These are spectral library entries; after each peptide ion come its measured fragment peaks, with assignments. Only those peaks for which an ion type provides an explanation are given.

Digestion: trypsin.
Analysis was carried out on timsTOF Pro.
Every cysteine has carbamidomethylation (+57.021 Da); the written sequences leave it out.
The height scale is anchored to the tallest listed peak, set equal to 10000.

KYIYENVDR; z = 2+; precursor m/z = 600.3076
[274.159, 707] "b2-H2O", [292.168, 454] "b2", [377.249, 909] "a3", [405.255, 783] "b3", [486.230, 922] "y4-NH3",
[503.259, 1073] "y4", [536.258, 859] "y8(2+)", [591.792, 720] "parent-NH3(2+)", [632.301, 2336] "y5", [778.333, 493] "y6-NH3",
[795.360, 10000] "y6", [908.446, 9834] "y7", [1054.486, 518] "y8-NH3", [1055.484, 555] "y8-NH3 iso1", [1071.512, 3914] "y8"
P(correct): 0.98

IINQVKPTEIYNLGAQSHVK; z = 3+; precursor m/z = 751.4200
[342.176, 1165] "internal NQV", [469.272, 1830] "b4", [558.793, 557] "y10(2+)", [568.347, 1646] "b5", [598.327, 971] "y5",
[669.368, 2595] "y6", [696.443, 659] "b6", [726.388, 10000] "y7", [839.474, 4526] "y8", [883.971, 598] "y16-NH3(2+)",
[953.518, 4431] "y9", [1023.581, 2712] "b9", [1136.660, 3945] "b10", [1556.817, 2284] "y14", [2009.046, 986] "y18-NH3",
[2026.073, 3960] "y18"
P(correct): 0.99

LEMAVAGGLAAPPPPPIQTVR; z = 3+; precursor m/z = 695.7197
[374.172, 1156] "b3", [440.246, 411] "internal PIQT", [445.205, 546] "b4", [502.797, 1520] "y9(2+)", [544.283, 440] "b5",
[616.366, 405] "y5", [713.421, 856] "y6", [729.355, 3444] "b8", [810.483, 5246] "y7", [842.444, 1919] "b9",
[907.533, 9318] "y8", [913.479, 2124] "b10", [984.514, 980] "b11", [1004.588, 8899] "y9", [1101.637, 10000] "y10"
P(correct): 0.99

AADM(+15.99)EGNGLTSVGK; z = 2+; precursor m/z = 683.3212
[204.133, 1116] "y2", [390.232, 1981] "y4", [405.142, 3247] "b4", [449.133, 1617] "internal DM(+15.99)EG", [491.276, 2346] "y5",
[591.207, 900] "b6", [612.287, 1788] "y12(2+)", [651.318, 4385] "parent-CH4SO(2+)", [661.385, 10000] "y7", [674.323, 1151] "parent-H2O(2+)",
[775.436, 1423] "y8", [832.453, 8540] "y9", [875.357, 1925] "b9", [943.477, 2974] "y10-H2O", [958.403, 1059] "b10-H2O",
[961.488, 8120] "y10", [1108.527, 2028] "y11", [1159.560, 1981] "y12-CH4SO", [1365.622, 3486] "parent"
P(correct): 0.99